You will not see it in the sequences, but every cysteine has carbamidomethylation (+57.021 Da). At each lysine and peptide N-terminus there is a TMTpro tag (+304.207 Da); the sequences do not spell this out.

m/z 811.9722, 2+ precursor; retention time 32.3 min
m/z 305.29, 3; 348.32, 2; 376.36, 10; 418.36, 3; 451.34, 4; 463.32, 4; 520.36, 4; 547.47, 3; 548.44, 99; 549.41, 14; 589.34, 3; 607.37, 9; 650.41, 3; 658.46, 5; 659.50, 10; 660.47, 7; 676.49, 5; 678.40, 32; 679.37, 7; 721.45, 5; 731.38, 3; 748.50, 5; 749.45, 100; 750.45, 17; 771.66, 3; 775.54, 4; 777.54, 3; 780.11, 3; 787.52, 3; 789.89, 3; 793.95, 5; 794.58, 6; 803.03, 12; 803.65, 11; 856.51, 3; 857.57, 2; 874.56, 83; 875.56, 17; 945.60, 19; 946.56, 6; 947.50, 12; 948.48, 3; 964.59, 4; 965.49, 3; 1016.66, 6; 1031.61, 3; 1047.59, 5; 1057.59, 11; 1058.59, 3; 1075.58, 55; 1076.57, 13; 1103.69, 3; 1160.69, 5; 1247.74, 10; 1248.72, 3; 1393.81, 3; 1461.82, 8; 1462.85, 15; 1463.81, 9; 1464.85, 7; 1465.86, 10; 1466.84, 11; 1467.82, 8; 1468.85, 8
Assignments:
a1 348.32
b1 376.36
y1 451.34
b2 463.32
b3 520.36
y2 548.44
y2 iso1 549.41
b4-H2O 589.34
b4 607.37
a5 650.41
y3-H2O 658.46
y3-NH3 659.50
y3 676.49
b5 678.40
b5 iso1 679.37
a6 721.45
b6-H2O 731.38
b6 749.45
b6 iso1 750.45
y4 777.54
precursor-H2O^2 803.03
y5-H2O 856.51
y5 874.56
y5 iso1 875.56
y6 945.60
y6 iso1 946.56
b8 947.50
b8 iso1 948.48
y7 1016.66
a9 1047.59
b9-H2O 1057.59
b9 1075.58
b9 iso1 1076.57
y8 1103.69
y9 1160.69
y10 1247.74
y10 iso1 1248.72
Interpretation: ASGSAAPTQPK
Est. probability: 99%
Alternative assignments: none
Mods: only the fixed ones; Molecular formula: C58[13C]14H121N15[15N]4O22; Precursor mass error: +0.9 ppm; Explained intensity: 80%; Bonds covered: 10 of 10; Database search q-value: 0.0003; Protein: H1.10 linker histone (H1f10, D3ZIX4); Protein positions: 24-34; Species: Rattus norvegicus

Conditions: The specimen is from Rattus norvegicus. Conditions of this sample: material: neurointermediate lobe of pituitary; strain: Sprague Dawley; fraction: 12. Enzyme: trypsin. Spectra were acquired by CID fragmentation; the instrument was Orbitrap Fusion Lumos. Low-resolution MS/MS; allow 0.5 m/z on fragment masses.